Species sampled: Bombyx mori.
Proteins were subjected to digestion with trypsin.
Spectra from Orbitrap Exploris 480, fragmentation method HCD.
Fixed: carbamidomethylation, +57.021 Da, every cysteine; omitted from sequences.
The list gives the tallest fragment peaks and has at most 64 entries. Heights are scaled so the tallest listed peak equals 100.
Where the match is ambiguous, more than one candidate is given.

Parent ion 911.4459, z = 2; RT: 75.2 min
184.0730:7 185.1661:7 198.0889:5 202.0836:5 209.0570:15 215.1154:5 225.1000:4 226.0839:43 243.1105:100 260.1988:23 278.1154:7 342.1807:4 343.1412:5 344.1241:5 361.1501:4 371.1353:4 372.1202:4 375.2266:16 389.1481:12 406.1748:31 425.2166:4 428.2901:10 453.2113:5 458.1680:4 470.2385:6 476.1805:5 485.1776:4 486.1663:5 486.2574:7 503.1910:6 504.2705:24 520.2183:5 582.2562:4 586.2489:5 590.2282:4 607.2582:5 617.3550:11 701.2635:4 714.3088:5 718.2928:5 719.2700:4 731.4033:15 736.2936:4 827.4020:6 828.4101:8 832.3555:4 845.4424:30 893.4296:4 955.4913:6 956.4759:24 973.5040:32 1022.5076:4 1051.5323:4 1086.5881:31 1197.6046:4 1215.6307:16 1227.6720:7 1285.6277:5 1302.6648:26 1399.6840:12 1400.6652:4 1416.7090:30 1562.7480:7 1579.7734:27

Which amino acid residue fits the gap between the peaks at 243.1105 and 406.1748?
The match is tyrosine (Y): gap 163.0643, residue mass 163.0633.

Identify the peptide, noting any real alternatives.
NQYNSEIQNNIEDLK (prob. 90%)

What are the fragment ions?
y2 260.1988; y3 375.2266; y4 504.2705; y5 617.3550; y6 731.4033; y7 845.4424; y8 973.5040; y9 1086.5881; y10 1215.6307; y11 1302.6648; y12 1416.7090; y13 1579.7734; b2 243.1105; b3 406.1748; b4 520.2183; b6 736.2936; y4-H2O 486.2574; y7-NH3 828.4101; y8-H2O 955.4913; y8-NH3 956.4759; y11-NH3 1285.6277; y12-NH3 1399.6840; y13-NH3 1562.7480; b2-H2O 225.1000; b2-NH3 226.0839; b3-NH3 389.1481; b4-NH3 503.1910; b5-NH3 590.2282; b6-NH3 719.2700; b7-NH3 832.3555; a2 215.1154; NS-H2O internal 184.0730; NS internal 202.0836; YN internal 278.1154; NNI internal 342.1807; IQNN internal 470.2385

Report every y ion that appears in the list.
y2, y3, y4, y5, y6, y7, y8, y9, y10, y11, y12 and y13.

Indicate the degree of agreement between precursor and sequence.
The computed m/z is 911.4343; the error is therefore +12.7 ppm.